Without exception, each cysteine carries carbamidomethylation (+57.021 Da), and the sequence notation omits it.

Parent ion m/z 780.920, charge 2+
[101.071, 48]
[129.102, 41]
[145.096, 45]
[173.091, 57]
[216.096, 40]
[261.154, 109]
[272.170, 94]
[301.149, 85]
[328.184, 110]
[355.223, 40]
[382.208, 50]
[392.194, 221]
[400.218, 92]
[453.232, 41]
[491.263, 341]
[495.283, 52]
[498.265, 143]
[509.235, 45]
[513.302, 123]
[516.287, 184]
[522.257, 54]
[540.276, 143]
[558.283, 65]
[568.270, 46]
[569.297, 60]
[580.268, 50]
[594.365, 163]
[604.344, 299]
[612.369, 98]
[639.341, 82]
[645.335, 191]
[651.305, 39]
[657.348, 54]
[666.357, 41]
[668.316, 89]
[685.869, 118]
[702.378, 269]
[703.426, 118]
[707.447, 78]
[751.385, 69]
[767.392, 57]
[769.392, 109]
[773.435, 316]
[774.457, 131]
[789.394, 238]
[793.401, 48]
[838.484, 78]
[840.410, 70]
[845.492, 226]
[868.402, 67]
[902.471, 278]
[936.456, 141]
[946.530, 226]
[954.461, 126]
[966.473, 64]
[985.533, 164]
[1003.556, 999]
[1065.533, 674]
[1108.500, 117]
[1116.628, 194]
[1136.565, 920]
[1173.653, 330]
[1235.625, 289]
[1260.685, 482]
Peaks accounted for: y2 at 261.15; y3 at 392.19; y4 at 491.26; y5 at 604.34; y6 at 703.43; y7 at 774.46; y8 at 845.49; y9 at 946.53; y10 at 1003.56; y11 at 1116.63; y12 at 1173.65; y13 at 1260.69; b2 at 173.09; b3 at 301.15; b6 at 558.28; y1-H2O at 129.10; y10-H2O at 985.53; y14-H2O++ at 685.87; b6-H2O at 540.28; b9-H2O at 769.39; b10-H2O at 840.41; a2 at 145.10; int. QS at 216.10; imm. Q at 101.07
Candidates, best first: {"TAQSGLGTAAVIVMNK": "99%"}
Elemental formula: C66H117N19O22S | Calculated mass: 1559.8341 Da | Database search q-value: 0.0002 | From protein: NADH dehydrogenase [ubiquinone] flavoprotein 1, mitochondrial (PPAR00522_LOCUS14001, A0A7S0V3A3) | Neutral mass: 1559.825 Da
Probably mixed in: VDLVAYEKFPEPR (2+, m/z 781.91): y2 at 272.17; b3 at 328.18; y4 at 498.27; y5 at 645.34; y7 at 902.47; y8 at 1065.53; y9 at 1136.57

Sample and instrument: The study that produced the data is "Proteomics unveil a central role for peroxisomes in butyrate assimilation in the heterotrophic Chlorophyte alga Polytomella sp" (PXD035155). Sample species: Polytomella sp. SAG 198.80. The proteins had been digested by trypsin. These spectra were measured on Q Exactive HF.